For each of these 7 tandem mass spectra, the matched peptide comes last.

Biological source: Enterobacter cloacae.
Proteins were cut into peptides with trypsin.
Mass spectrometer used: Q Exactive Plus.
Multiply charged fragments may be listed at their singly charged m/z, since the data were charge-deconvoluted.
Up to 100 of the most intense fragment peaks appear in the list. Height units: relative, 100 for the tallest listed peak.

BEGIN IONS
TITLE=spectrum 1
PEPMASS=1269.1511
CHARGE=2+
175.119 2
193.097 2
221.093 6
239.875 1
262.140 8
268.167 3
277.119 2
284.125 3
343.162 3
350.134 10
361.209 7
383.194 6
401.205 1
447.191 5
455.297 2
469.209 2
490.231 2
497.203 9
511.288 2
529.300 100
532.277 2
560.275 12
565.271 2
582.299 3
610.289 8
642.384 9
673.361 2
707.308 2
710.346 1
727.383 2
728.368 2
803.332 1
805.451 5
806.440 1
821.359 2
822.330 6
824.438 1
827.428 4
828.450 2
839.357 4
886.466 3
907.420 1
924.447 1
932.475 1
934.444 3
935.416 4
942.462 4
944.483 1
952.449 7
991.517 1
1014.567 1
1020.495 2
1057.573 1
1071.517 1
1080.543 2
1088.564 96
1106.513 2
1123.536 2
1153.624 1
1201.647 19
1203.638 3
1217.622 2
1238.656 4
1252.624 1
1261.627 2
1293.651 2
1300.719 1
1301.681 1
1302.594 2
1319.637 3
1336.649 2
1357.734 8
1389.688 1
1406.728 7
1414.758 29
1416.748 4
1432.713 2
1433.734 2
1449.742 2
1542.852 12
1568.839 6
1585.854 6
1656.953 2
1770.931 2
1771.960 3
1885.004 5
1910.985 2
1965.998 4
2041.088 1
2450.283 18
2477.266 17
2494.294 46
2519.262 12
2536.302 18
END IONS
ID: GYEFINDIK(carb)GGVIPGEYIPAVDK
Confidence: probable
Modified residues: carbamylation on K9; Backbone bonds with an ion: 17 of 22
Peak annotations: 262.140 [y(2)], 361.209 [y(3)], 529.300 [y(5)], 642.384 [y(6)], 805.451 [y(7)], 991.517 [y(9)], 1088.564 [y(10)], 1201.647 [y(11)], 1300.719 [y(12)], 1357.734 [y(13)], 1414.758 [y(14)], 1585.854 [y(15)], 2041.088 [y(19)], 221.093 [b(2)], 350.134 [b(3)], 497.203 [b(4)], 610.289 [b(5)], 839.357 [b(7)], 952.449 [b(8)], 1123.536 [b(9)], 1336.649 [b(12)], 1449.742 [b(13)], 511.288 [y(5)-H2O], 1568.839 [y(15)-NH3], 1910.985 [y(18)-NH3], 707.308 [b(6)-NH3], 821.359 [b(7)-H2O], 822.330 [b(7)-NH3], 934.444 [b(8)-H2O], 935.416 [b(8)-NH3], 1106.513 [b(9)-NH3], 1319.637 [b(12)-NH3], 1432.713 [b(13)-NH3], 1080.543 [b(20)-NH3 2+], 193.097 [a(2)], 469.209 [a(4)], 924.447 [a(8)], 268.167 [internal-IPG], 277.119 [internal-EF], 284.125 [internal-PGE], 343.162 [internal-IND], 383.194 [internal-PAVD], 447.191 [internal-PGEY], 490.231 [internal-FIND], 560.275 [internal-PGEYI]

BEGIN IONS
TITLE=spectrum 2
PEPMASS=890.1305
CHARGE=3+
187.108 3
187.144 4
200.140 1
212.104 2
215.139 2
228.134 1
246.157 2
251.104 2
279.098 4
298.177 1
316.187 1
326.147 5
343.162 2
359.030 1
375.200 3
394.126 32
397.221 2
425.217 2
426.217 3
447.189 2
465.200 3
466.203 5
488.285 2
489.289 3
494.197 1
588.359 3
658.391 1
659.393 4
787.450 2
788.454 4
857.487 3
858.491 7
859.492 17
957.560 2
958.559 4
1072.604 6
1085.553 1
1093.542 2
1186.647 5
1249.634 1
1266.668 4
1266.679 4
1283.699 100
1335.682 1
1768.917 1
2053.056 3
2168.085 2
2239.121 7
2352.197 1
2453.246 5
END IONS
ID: TLTIADNGIGMNRDEVIDHLGTIAK at M+1
Confidence: probable
Modified residues: none; Backbone bonds with an ion: 6 of 24
Peak annotations: 1768.917 [y(16)], 2053.056 [y(19)], 2168.085 [y(20)], 2239.121 [y(21)], 2352.197 [y(22)], 2453.246 [y(23)], 215.139 [b(2)], 316.187 [b(3)], 200.140 [y(2)-H2O], 298.177 [b(3)-H2O], 187.144 [a(2)]

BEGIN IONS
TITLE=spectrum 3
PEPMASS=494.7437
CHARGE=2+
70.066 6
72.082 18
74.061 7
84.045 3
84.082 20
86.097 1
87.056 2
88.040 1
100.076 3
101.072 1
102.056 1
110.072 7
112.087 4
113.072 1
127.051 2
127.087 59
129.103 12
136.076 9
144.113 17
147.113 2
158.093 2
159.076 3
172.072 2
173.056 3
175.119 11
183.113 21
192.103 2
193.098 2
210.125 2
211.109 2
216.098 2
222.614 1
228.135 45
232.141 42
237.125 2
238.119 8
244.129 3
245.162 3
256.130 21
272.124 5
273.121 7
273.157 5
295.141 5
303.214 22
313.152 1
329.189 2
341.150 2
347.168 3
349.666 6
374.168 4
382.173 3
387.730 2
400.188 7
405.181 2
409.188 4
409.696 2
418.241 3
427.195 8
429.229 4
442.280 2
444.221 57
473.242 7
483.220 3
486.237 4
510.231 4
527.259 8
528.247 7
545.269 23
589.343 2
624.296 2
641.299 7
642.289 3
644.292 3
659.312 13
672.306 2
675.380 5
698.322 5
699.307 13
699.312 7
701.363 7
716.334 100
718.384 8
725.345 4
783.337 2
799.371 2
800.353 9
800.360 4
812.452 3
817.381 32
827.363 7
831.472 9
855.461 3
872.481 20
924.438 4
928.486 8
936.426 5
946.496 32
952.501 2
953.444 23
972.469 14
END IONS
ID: K(carb)TGNTPDGR
Confidence: probable
Modified residues: carbamylation on K1; Backbone bonds with an ion: 8 of 8
Peak annotations: 175.119 [y(1)], 232.141 [y(2)], 347.168 [y(3)], 659.312 [y(6)], 716.334 [y(7)], 817.381 [y(8)], 273.157 [b(2)], 444.221 [b(4)], 222.614 [b(4) 2+], 545.269 [b(5)], 158.093 [y(1)-NH3], 641.299 [y(6)-H2O], 642.289 [y(6)-NH3], 698.322 [y(7)-H2O], 699.307 [y(7)-NH3], 349.666 [y(7)-H2O 2+], 799.371 [y(8)-H2O], 800.353 [y(8)-NH3], 400.188 [y(8)-H2O 2+], 256.130 [b(2)-NH3], 313.152 [b(3)-NH3], 427.195 [b(4)-NH3], 527.259 [b(5)-H2O], 528.247 [b(5)-NH3], 144.113 [a(1)], 245.162 [a(2)], 486.237 [precursor-NH3 2+], 159.076 [internal-TG], 172.072 [internal-GN], 173.056 [internal-DG], 216.098 [internal-NT], 273.121 [internal-TGN], 374.168 [internal-TGNT], 70.066 [imm. P], 74.061 [imm. T], 87.056 [imm. N], 88.040 [imm. D], 112.087 [imm. R-NH3]

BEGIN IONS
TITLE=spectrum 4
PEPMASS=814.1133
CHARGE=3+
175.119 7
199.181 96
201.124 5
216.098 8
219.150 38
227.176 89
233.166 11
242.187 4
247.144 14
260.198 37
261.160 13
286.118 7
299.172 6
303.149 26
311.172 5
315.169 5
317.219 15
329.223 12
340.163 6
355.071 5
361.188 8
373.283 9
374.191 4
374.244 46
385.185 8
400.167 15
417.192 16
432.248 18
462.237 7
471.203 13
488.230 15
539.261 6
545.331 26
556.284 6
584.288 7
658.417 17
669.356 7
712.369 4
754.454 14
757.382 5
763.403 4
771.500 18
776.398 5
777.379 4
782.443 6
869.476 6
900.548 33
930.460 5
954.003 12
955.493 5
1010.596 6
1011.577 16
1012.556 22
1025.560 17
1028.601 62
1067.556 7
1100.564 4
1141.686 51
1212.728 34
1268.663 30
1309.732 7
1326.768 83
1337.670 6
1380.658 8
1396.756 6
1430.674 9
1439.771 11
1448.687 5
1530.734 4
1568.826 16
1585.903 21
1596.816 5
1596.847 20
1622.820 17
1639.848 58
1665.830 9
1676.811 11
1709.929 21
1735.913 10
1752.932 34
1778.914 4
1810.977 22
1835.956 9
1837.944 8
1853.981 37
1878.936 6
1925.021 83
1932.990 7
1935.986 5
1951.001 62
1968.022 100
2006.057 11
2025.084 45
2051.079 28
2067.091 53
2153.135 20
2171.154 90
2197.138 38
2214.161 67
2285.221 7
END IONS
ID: LLFVNTLAEK(carb)GADRDFSFIIK
Confidence: probable
Modified residues: carbamylation on K10; Backbone bonds with an ion: 12 of 20
Peak annotations: 260.198 [y(2)], 373.283 [y(3)], 754.454 [y(6)], 869.476 [y(7)], 1268.663 [y(11)], 1439.771 [y(12)], 1639.848 [y(14)], 1752.932 [y(15)], 1853.981 [y(16)], 1968.022 [y(17)], 2067.091 [y(18)], 2214.161 [y(19)], 227.176 [b(2)], 374.244 [b(3)], 242.187 [y(2)-H2O], 776.398 [y(13)-NH3 2+], 1622.820 [y(14)-NH3], 1735.913 [y(15)-NH3], 1835.956 [y(16)-H2O], 1951.001 [y(17)-NH3], 2197.138 [y(19)-NH3], 199.181 [a(2)], 216.098 [internal-NT], 219.150 [internal-FV-CO], 233.166 [internal-LF-CO], 247.144 [internal-FV], 261.160 [internal-LF], 315.169 [internal-VNT], 361.188 [internal-FVN], 462.237 [internal-FVNT]

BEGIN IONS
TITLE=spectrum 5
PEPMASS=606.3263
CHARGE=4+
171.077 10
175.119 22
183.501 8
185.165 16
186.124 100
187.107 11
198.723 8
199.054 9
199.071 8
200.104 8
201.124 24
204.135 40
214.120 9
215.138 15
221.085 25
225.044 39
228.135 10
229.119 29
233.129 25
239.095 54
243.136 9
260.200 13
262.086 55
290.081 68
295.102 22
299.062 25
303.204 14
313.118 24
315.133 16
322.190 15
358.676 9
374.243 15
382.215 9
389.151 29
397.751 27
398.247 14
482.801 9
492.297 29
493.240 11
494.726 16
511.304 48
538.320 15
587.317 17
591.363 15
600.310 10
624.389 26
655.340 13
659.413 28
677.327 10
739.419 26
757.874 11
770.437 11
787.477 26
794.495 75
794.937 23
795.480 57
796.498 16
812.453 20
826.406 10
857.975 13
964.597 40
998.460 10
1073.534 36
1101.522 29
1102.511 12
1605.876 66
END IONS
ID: C(cam)EVLNEKDIVEQGLGLLHAVGK at M+1
Confidence: secure
Modified residues: carbamidomethylation on C1; Backbone bonds with an ion: 12 of 21; Source protein: Leucyl aminopeptidase family protein (HWQ14_11430, A0A7H8UKQ6); Species: Enterobacter cloacae
Peak annotations: 204.135 [y(2)], 303.204 [y(3)], 374.243 [y(4)], 511.304 [y(5)], 624.389 [y(6)], 794.495 [y(8)], 397.751 [y(8) 2+], 964.597 [y(10)], 482.801 [y(10) 2+], 290.081 [b(2)], 389.151 [b(3)], 494.726 [b(8) 2+], 1101.522 [b(9)], 757.874 [b(13) 2+], 186.124 [y(2)-H2O], 187.107 [y(2)-NH3], 538.320 [y(11)-NH3 2+], 262.086 [a(2)], 1073.534 [a(9)], 228.135 [internal-GLG], 315.133 [internal-EQG], 322.190 [internal-LHA]

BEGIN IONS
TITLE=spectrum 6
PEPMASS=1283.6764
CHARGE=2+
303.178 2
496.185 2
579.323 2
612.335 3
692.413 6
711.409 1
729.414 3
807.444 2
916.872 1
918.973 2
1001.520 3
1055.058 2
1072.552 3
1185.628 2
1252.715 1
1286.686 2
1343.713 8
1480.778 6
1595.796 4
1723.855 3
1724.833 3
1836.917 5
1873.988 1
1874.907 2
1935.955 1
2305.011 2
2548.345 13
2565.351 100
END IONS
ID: SGTVLTAVLQDHGTLAGHDIYIAGR at M+1
Confidence: secure
Modified residues: none; Backbone bonds with an ion: 13 of 24
Peak annotations: 303.178 [y(3)], 579.323 [y(5)], 692.413 [y(6)], 807.444 [y(7)], 1001.520 [y(9)], 1072.552 [y(10)], 1185.628 [y(11)], 1286.686 [y(12)], 1343.713 [y(13)], 1480.778 [y(14)], 1595.796 [y(15)], 1723.855 [y(16)], 1836.917 [y(17)], 918.973 [y(17) 2+], 729.414 [b(8)], 612.335 [b(7)-H2O], 711.409 [b(8)-H2O], 2565.351 [precursor]

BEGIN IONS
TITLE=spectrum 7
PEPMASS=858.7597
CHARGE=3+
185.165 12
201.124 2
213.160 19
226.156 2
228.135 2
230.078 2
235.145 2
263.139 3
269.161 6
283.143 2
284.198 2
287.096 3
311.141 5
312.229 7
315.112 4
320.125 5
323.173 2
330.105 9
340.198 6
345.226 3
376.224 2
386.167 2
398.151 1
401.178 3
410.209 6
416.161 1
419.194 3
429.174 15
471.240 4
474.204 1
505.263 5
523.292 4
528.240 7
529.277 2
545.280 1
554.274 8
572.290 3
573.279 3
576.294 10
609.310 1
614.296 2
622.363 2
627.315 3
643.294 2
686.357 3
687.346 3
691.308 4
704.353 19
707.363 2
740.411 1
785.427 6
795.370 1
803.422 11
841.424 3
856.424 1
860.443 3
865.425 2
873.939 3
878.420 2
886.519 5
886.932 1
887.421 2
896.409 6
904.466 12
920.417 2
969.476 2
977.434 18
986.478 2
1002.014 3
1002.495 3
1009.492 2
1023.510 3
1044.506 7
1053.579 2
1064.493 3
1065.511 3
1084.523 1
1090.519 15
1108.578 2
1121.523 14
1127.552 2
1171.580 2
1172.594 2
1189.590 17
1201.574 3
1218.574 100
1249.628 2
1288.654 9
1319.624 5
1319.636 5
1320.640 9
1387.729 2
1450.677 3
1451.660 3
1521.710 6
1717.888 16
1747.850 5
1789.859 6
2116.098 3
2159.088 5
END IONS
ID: VLVYFYPK(carb)AMTPGC(cam)TVQAC(cam)GLR
Confidence: probable
Modified residues: carbamylation on K8, carbamidomethylation on C14 and carbamidomethylation on C19; Backbone bonds with an ion: 15 of 21
Peak annotations: 345.226 [y(3)], 576.294 [y(5)], 704.353 [y(6)], 803.422 [y(7)], 904.466 [y(8)], 1064.493 [y(9)], 1121.523 [y(10)], 1218.574 [y(11)], 1319.624 [y(12)], 1450.677 [y(13)], 1521.710 [y(14)], 1789.859 [y(16)], 213.160 [b(2)], 312.229 [b(3)], 622.363 [b(5)], 785.427 [b(6)], 1053.579 [b(8)], 185.165 [a(2)], 201.124 [internal-TV], 228.135 [internal-VQ], 235.145 [internal-VY-CO], 263.139 [internal-VY], 269.161 [internal-PK(carb)], 283.143 [internal-YF-CO], 311.141 [internal-YF], 315.112 [internal-PGC(cam)], 340.198 [internal-PK(carb)A], 376.224 [internal-LVY], 410.209 [internal-VYF], 416.161 [internal-TPGC(cam)], 471.240 [internal-PK(carb)AM], 474.204 [internal-YFY], 523.292 [internal-LVYF], 572.290 [internal-PK(carb)AMT], 643.294 [internal-PGC(cam)TVQ]